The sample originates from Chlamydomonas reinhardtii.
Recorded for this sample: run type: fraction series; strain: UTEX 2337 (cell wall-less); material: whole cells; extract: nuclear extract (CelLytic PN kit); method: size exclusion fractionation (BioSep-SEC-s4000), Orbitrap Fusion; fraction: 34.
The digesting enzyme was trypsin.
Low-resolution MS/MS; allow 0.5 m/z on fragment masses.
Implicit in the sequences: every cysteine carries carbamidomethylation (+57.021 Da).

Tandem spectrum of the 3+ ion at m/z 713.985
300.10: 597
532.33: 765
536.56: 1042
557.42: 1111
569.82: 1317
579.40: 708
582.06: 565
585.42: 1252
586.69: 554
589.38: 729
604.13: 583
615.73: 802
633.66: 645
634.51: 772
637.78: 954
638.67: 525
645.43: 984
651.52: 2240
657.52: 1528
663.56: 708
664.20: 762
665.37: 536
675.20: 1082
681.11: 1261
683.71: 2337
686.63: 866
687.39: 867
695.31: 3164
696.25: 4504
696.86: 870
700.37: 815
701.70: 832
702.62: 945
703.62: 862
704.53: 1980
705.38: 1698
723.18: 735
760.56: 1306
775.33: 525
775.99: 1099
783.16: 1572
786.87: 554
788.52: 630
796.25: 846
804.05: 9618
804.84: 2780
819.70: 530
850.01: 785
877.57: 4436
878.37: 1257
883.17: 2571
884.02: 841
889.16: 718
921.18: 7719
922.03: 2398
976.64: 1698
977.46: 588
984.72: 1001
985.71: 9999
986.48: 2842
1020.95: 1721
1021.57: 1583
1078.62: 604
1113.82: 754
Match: VAESFGCNLVEGVM[+15.9949]SHEMK [65%]; VAESFGCNLVEGVMSHEM[+15.9949]K [35%]
Localization is not certain.
From protein: Peptidase M24 domain-containing protein (CHLRE_13g604650v5, A8JAW4); Protein's organism: Chlamydomonas reinhardtii
Ions assigned under the best match: 532.33 is y9^2, 582.06 is y10^2 +V, 695.31 is y12^2 +NL, 775.33 is y13^2 +C, 804.05 is y14^2 +G, 536.56 is y14^3, 585.42 is y15^3 +F, 921.18 is y16^2 +S, 985.71 is y17^2 +E, 657.52 is y17^3, 1020.95 is y18^2 +A, 300.10 is b3 +VAE, 877.57 is y15^2 or y7